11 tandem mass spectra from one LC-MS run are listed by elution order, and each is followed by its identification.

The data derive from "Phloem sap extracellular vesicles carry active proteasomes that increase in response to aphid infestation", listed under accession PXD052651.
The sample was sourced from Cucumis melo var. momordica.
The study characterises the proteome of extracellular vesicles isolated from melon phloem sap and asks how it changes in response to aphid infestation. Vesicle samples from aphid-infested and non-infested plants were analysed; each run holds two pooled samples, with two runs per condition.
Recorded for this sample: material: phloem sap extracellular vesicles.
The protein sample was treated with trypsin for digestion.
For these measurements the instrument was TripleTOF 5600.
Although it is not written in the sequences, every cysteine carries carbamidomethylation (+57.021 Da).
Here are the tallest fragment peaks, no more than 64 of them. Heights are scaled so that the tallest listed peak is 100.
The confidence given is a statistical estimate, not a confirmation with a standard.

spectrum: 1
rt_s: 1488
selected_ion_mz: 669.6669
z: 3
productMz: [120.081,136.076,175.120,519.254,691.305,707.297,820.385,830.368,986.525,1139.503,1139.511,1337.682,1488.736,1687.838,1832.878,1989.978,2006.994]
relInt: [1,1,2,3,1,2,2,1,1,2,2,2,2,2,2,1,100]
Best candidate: YREEELLNLRGDGTGER
Probability: 90%
PTMs: none
Fragment annotation:
- 175.120: y(1)
- 519.254: y(5)
- 691.305: y(7)
- 1687.838: y(15)
- 707.297: b(5)
- 820.385: b(6)
- 1488.736: b(12)
- 1832.878: b(16)
- 830.368: y(8)-NH3
- 2006.994: prec
- 136.076: immonium Y

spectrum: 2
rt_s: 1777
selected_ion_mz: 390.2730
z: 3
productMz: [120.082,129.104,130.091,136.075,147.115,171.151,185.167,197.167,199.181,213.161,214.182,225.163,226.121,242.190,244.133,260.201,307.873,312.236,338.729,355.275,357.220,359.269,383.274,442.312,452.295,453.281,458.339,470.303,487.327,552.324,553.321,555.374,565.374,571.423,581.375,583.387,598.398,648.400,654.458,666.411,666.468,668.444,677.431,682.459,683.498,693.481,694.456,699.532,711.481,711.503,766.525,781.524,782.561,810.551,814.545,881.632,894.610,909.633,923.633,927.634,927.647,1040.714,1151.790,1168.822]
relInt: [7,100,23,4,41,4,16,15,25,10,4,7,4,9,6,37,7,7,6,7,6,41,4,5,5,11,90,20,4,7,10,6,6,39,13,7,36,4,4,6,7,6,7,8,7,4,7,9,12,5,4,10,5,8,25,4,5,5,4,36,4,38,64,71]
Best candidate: KLLDKLVVLK
Probability: 99%
PTMs: none
Fragment annotation:
- 147.115: y(1)
- 260.201: y(2)
- 359.269: y(3)
- 458.339: y(4)
- 571.423: y(5)
- 814.545: y(7)
- 927.634: y(8)
- 1040.714: y(9)
- 242.190: b(2)
- 355.275: b(3)
- 470.303: b(4)
- 598.398: b(5)
- 711.481: b(6)
- 810.551: b(7)
- 909.633: b(8)
- 129.104: y(1)-H2O
- 225.163: b(2)-NH3
- 452.295: b(4)-H2O
- 453.281: b(4)-NH3
- 581.375: b(5)-NH3
- 693.481: b(6)-H2O
- 694.456: b(6)-NH3
- 782.561: a(7)
- 881.632: a(8)
- 1168.822: prec
- 185.167: int. LV-CO
- 213.161: int. LV
- 244.133: int. DK

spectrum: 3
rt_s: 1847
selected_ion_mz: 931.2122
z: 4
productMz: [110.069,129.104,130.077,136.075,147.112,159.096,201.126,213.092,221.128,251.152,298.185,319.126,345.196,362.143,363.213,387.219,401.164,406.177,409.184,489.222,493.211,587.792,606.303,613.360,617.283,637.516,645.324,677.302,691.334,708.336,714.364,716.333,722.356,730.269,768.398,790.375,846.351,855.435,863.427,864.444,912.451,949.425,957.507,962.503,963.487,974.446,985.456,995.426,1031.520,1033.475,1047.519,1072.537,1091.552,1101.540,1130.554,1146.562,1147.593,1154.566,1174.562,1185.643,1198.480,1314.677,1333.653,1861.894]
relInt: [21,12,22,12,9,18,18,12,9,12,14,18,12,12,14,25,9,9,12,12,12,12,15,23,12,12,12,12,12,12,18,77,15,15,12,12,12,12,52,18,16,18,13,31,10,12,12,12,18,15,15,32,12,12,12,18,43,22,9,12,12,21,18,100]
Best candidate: KPHHISNASSDKIHGVDLHEGEWGQVGSIICWK
Probability: 90%
PTMs: only the fixed ones
Fragment annotation:
- 147.112: y(1)
- 493.211: y(3)
- 606.303: y(4)
- 863.427: y(7)
- 962.503: y(8)
- 1147.593: y(10)
- 1333.653: y(11)
- 363.213: b(3)
- 613.360: b(5)
- 1174.562: b(11)
- 587.792: b(11)^2
- 912.451: b(17)^2
- 1130.554: b(21)^2
- 1072.537: y(9)-H2O
- 345.196: b(3)-H2O
- 768.398: b(14)-NH3^2
- 1146.562: a(11)
- 110.069: immonium H

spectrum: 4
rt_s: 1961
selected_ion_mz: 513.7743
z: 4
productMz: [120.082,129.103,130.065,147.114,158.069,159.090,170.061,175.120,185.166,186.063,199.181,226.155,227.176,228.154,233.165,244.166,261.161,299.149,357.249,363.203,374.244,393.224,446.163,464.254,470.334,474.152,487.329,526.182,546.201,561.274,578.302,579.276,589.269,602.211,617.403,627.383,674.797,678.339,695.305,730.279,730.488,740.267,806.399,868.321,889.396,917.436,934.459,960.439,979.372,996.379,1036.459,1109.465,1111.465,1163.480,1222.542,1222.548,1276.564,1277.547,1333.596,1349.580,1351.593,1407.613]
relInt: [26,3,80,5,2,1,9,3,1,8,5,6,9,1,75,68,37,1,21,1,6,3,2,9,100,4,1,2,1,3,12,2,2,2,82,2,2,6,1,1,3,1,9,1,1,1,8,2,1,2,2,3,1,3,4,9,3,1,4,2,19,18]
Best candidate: LLVPHYKDTM[Oxidation]FINAFAR
Probability: 90%
PTMs: oxidation on M10
Fragment annotation:
- 175.120: y(1)
- 393.224: y(3)
- 464.254: y(4)
- 578.302: y(5)
- 227.176: b(2)
- 561.274: y(5)-NH3
- 806.399: y(13)-H2O^2
- 199.181: a(2)
- 120.082: immonium F

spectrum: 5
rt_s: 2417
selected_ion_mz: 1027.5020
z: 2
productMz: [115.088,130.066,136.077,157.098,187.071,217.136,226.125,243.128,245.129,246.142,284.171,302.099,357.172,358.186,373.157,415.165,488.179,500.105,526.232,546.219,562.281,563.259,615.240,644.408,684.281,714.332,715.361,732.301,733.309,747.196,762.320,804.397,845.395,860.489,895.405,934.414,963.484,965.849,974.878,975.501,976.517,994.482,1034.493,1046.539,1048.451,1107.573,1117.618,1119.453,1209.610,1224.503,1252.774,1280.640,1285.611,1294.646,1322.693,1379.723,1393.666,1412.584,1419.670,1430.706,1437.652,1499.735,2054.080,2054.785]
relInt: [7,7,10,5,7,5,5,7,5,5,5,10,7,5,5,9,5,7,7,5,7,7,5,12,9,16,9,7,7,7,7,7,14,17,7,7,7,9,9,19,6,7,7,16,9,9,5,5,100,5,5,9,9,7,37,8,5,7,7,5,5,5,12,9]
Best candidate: IMDGEWLYADTDGILVSR
Probability: 90%
PTMs: none
Fragment annotation:
- 644.408: y(6)
- 860.489: y(8)
- 975.501: y(9)
- 1046.539: y(10)
- 1209.610: y(11)
- 1322.693: y(12)
- 245.129: b(2)
- 546.219: b(5)
- 732.301: b(6)
- 845.395: b(7)
- 217.136: a(2)
- 187.071: int. GE
- 302.099: int. DGE
- 488.179: int. DGEW
- 136.077: immonium Y

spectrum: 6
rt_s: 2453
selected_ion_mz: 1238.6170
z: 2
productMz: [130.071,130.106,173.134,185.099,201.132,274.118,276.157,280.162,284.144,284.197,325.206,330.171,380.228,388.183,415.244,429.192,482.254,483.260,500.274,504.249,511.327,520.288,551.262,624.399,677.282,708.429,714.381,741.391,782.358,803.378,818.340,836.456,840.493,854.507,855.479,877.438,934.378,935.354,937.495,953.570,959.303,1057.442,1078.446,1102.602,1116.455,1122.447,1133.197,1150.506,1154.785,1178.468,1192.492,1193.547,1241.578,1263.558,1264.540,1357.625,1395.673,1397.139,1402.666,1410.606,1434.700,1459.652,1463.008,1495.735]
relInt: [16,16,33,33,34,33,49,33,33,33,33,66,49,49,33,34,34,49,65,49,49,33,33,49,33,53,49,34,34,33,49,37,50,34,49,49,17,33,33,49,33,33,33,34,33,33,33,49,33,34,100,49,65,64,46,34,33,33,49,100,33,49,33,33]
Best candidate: LSELLGLQVIM[Oxidation]ANDCIGEEVEK
Probability: 90%
PTMs: oxidation on M11
Fragment annotation:
- 276.157: y(2)
- 1263.558: y(11)
- 1410.606: y(12)
- 330.171: b(3)
- 854.507: b(8)
- 953.570: b(9)
- 803.378: y(14)-NH3^2
- 708.429: b(7)-H2O

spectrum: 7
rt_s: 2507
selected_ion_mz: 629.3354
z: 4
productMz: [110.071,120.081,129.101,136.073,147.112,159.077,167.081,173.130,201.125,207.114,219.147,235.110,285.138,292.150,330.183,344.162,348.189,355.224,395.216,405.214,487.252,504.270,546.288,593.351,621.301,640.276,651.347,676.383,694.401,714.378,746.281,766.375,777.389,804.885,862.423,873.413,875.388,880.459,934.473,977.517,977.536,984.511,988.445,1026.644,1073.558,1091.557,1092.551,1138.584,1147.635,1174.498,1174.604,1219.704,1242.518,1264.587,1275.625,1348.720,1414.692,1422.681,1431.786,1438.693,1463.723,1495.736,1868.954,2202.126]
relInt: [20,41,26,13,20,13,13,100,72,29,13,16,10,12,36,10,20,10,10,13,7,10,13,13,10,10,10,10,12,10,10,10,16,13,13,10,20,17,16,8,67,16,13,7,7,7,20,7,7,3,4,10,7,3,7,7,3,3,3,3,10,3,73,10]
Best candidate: TVISFVPGHIDEKNPWTFWIK
Probability: 99%
PTMs: none
Fragment annotation:
- 147.112: y(1)
- 593.351: y(4)
- 694.401: y(5)
- 880.459: y(6)
- 977.517: y(7)
- 1091.557: y(8)
- 546.288: y(8)^2
- 1348.720: y(10)
- 1463.723: y(11)
- 934.473: y(15)^2
- 201.125: b(2)
- 129.101: y(1)-H2O
- 676.383: y(5)-H2O
- 1073.558: y(8)-H2O
- 1092.551: y(18)-NH3^2
- 173.130: a(2)
- 330.183: int. ISF-H2O
- 348.189: int. ISF
- 110.071: immonium H
- 120.081: immonium F

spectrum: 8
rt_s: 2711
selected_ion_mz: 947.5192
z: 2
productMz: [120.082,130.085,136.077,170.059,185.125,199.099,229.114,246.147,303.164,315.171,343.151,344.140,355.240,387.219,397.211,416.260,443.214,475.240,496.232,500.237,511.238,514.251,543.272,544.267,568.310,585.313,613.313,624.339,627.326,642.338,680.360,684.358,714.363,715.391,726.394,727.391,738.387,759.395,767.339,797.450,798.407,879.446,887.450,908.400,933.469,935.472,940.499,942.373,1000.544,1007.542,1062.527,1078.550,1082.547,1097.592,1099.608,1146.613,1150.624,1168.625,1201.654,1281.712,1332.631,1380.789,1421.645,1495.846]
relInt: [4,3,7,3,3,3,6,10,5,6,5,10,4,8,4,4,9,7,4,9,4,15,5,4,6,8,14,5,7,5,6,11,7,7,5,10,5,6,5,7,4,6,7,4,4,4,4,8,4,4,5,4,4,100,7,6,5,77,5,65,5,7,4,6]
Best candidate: AVIDDVLAPLNLEDIAGR
Probability: 90%
PTMs: none
Fragment annotation:
- 416.260: y(4)
- 887.450: y(8)
- 1000.544: y(9)
- 1097.592: y(10)
- 1168.625: y(11)
- 1281.712: y(12)
- 1380.789: y(13)
- 514.251: b(5)
- 613.313: b(6)
- 726.394: b(7)
- 797.450: b(8)
- 1150.624: y(11)-H2O
- 496.232: b(5)-H2O
- 443.214: int. VIDD

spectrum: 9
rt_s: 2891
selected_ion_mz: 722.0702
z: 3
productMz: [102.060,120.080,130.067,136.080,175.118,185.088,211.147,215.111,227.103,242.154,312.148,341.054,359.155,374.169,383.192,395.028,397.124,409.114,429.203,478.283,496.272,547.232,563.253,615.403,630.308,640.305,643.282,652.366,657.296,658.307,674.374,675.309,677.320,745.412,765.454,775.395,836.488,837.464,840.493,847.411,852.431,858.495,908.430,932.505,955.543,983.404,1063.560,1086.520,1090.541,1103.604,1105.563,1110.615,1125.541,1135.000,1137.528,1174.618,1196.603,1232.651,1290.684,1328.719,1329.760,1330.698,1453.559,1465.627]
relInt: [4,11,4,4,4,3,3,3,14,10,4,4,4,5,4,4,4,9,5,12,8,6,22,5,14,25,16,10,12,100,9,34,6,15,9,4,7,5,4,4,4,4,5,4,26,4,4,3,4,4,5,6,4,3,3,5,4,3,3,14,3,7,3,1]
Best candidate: IQVPVDIAPEFPIAEEVLGK
Probability: 90%
PTMs: none
Fragment annotation:
- 674.374: y(6)
- 745.412: y(7)
- 858.495: y(8)
- 955.543: y(9)
- 478.283: y(9)^2
- 1328.719: y(12)
- 242.154: b(2)
- 652.366: b(6)
- 765.454: b(7)
- 836.488: b(8)
- 840.493: y(8)-H2O
- 429.203: int. AEEV
- 120.080: immonium F

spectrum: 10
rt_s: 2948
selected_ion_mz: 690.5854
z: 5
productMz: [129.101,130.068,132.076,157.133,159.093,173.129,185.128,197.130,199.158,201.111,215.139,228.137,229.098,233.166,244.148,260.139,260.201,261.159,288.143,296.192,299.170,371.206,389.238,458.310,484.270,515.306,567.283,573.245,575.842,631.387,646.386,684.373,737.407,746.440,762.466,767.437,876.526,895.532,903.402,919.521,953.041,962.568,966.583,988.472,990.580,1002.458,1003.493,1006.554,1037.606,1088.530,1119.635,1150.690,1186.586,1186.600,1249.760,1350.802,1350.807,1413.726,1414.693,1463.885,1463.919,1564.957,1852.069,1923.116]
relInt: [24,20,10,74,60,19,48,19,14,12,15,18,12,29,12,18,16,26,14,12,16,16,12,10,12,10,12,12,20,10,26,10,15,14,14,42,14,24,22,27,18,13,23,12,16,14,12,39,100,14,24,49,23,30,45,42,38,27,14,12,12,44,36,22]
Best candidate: AINNCATDKVVVQIATWTLTVIAAKHQIELK
Probability: 99%
PTMs: only the fixed ones
Fragment annotation:
- 260.201: y(2)
- 389.238: y(3)
- 767.437: y(6)
- 895.532: y(7)
- 966.583: y(8)
- 1037.606: y(9)
- 1150.690: y(10)
- 575.842: y(10)^2
- 1249.760: y(11)
- 1350.807: y(12)
- 1463.885: y(13)
- 1564.957: y(14)
- 1852.069: y(16)
- 1923.116: y(17)
- 185.128: b(2)
- 299.170: b(3)
- 573.245: b(5)
- 1186.586: b(11)
- 1413.726: b(13)
- 129.101: y(1)-H2O
- 953.041: y(17)-H2O^2
- 157.133: a(2)
- 197.130: int. TL-H2O
- 215.139: int. TL
- 159.093: immonium W

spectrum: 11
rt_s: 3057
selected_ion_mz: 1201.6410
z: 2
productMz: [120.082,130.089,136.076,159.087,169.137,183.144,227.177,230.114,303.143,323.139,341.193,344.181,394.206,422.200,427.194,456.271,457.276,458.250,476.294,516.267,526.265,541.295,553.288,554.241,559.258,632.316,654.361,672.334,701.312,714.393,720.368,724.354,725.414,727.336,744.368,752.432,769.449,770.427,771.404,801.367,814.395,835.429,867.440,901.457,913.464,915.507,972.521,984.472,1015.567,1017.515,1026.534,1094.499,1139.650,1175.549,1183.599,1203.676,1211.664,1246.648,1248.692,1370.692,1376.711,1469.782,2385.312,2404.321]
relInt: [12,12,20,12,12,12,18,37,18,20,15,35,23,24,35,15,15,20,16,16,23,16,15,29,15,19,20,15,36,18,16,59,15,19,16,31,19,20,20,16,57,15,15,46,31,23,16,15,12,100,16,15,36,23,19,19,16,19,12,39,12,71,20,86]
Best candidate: LLTQNTVYVCALLVIFYEDK
Probability: 99%
PTMs: only the fixed ones
Fragment annotation:
- 554.241: y(4)
- 701.312: y(5)
- 814.395: y(6)
- 913.464: y(7)
- 1026.534: y(8)
- 1139.650: y(9)
- 1370.692: y(11)
- 1469.782: y(12)
- 227.177: b(2)
- 770.427: b(7)
- 1376.711: b(12)
- 553.288: b(5)-NH3
- 752.432: b(7)-H2O
- 915.507: b(8)-H2O
- 120.082: immonium F
- 136.076: immonium Y